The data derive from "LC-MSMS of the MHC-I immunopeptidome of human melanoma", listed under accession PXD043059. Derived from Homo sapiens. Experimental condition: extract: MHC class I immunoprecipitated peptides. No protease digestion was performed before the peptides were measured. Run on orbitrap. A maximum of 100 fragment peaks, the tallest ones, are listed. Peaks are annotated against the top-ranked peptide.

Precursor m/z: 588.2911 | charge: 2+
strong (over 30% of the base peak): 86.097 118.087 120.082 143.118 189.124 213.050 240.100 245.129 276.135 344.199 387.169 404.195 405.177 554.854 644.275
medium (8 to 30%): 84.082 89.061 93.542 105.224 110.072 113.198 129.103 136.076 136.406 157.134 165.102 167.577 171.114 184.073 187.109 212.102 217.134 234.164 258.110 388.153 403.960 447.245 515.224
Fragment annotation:
  118.087 y1 +V
  189.124 y2 +A
  240.100 b2 +[-17.0265]-QQ
  387.169 b3 +F
  515.224 b4 +Q
  644.275 b5 +E
  171.114 y2-H2O
  212.102 a2
  344.199 int PFV
  404.195 int QFQ
  405.177 int FQE
  120.082 Imm-F
Putative IDs:
#1 [-17.0265]-QQFQEPFVAV [very high, 99%]
Modifications: cyclisation to pyroglutamate on the N-terminus
Elemental formula: C56H78N12O16
Explained intensity: 49%
Bond coverage: 6 of 9
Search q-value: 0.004
Species: Homo sapiens
Precursor neutral mass: 1174.568 Da
Residues whose order the peaks leave open: Q1-Q2, P6-V8